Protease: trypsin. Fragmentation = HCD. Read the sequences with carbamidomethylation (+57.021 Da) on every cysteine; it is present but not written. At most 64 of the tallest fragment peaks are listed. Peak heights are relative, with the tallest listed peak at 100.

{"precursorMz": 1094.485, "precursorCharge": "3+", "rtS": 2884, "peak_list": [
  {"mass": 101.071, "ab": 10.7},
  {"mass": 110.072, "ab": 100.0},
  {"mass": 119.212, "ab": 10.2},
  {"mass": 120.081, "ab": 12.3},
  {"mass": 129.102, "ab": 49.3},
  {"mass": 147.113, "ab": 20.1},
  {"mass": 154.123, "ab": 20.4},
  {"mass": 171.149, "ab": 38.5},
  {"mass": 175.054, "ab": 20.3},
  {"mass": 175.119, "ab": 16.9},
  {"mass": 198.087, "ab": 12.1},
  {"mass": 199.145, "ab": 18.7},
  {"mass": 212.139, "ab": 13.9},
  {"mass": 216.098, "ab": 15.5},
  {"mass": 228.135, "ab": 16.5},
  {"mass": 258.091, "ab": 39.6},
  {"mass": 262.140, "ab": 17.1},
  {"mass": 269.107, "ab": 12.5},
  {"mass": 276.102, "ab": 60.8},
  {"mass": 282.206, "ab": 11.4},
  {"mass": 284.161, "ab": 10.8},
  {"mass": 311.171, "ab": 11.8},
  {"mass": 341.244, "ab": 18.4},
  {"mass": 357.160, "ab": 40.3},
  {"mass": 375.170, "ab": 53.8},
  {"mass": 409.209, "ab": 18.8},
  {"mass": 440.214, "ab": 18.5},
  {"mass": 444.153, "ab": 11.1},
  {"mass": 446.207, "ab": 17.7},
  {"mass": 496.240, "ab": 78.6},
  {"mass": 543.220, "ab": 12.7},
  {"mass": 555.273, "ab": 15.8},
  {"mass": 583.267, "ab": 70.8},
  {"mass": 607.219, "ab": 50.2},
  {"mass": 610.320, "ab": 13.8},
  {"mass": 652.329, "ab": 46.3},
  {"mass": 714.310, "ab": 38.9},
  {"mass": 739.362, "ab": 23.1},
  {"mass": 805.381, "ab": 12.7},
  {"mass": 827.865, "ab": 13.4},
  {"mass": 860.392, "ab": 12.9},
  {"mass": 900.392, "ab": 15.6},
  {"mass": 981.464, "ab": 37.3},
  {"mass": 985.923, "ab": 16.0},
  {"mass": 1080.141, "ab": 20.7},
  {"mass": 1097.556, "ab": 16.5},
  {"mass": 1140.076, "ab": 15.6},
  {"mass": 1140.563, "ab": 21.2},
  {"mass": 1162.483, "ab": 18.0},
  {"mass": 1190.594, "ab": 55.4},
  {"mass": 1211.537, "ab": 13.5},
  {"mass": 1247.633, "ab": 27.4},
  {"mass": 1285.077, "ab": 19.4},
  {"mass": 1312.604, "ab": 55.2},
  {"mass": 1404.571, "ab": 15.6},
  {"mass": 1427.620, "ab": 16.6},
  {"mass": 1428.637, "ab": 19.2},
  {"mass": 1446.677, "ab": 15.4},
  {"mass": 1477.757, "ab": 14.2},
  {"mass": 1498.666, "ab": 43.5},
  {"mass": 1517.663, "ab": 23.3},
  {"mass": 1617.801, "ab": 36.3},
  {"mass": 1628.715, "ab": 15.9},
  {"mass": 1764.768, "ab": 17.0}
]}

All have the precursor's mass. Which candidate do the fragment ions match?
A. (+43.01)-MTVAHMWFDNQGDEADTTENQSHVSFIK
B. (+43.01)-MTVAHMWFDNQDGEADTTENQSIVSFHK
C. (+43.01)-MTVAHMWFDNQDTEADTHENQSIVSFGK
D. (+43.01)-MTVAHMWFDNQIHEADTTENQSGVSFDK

D - (+43.01)-MTVAHMWFDNQIHEADTTENQSGVSFDK. Ion types: b and y; matched: 10 for A, 10 for B, 10 for C and 22 for D.

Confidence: probable, 90%
Fragment ions:
m/z 101.071: imm(Q)
m/z 110.072: imm(H)
m/z 120.081: imm(F)
m/z 129.102: y1-H2O
m/z 147.113: y1
m/z 175.054: b1
m/z 198.087: int(QS-H2O)
m/z 216.098: int(QS)
m/z 258.091: b2-H2O
m/z 262.140: y2
m/z 269.107: int(HM)
m/z 276.102: b2
m/z 357.160: b3-H2O
m/z 375.170: b3
m/z 409.209: y3
m/z 446.207: b4
m/z 496.240: y4
m/z 555.273: a5
m/z 583.267: b5
m/z 652.329: y6
m/z 714.310: b6
m/z 739.362: y7
m/z 827.865: b13++
m/z 900.392: b7
m/z 981.464: y9
m/z 1162.483: b9
m/z 1312.604: y12
m/z 1404.571: b11
m/z 1427.620: y13
m/z 1498.666: y14
m/z 1517.663: b12
m/z 1764.768: y16